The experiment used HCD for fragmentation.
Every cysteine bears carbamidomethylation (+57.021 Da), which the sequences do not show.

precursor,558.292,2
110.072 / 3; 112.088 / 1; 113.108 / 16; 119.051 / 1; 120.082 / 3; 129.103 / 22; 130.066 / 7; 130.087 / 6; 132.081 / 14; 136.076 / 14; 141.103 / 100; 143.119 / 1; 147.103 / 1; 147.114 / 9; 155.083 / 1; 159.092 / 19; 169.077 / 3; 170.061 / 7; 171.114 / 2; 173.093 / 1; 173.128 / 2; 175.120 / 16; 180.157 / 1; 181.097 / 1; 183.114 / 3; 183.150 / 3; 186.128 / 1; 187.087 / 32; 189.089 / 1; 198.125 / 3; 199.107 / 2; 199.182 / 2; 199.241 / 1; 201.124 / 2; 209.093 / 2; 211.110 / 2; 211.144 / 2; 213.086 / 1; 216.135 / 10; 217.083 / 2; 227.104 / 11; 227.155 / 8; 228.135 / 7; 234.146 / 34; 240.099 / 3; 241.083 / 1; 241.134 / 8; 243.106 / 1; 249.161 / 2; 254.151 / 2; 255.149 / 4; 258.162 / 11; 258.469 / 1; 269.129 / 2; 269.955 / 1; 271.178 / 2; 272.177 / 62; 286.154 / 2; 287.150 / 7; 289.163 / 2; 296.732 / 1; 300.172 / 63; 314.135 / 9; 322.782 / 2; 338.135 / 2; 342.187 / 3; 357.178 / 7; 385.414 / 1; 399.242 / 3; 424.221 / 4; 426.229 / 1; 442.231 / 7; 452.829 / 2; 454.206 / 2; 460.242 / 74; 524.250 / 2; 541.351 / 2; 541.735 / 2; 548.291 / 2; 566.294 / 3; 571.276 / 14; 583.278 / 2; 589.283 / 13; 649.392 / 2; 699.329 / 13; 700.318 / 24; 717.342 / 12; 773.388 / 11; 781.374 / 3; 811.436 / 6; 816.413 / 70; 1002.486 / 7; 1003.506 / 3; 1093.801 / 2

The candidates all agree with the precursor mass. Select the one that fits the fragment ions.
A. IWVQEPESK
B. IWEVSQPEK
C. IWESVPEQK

A, which is IWVQEPESK. Tally of matched b and y ions: 9 for A, 4 for B and 4 for C.

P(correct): 99%
Peak labels: y1-H2O 129.103, y1-NH3 130.087, y1 147.114, immonium W 159.092, internal ES-CO 189.089, internal EP-CO 199.107, internal EP-H2O 209.093, y2-H2O 216.135, internal ES 217.083, internal EP 227.104, internal VQ 228.135, y2 234.146, internal WV-CO 258.162, a2 272.177, internal WV 286.154, b2 300.172, internal PES 314.135, internal VQE 357.178, b3 399.242, y4-H2O 442.231, y4 460.242, y5-H2O 571.276, y5 589.283, y6-H2O 699.329, y6-NH3 700.318, y6 717.342, y7 816.413, y8 1002.486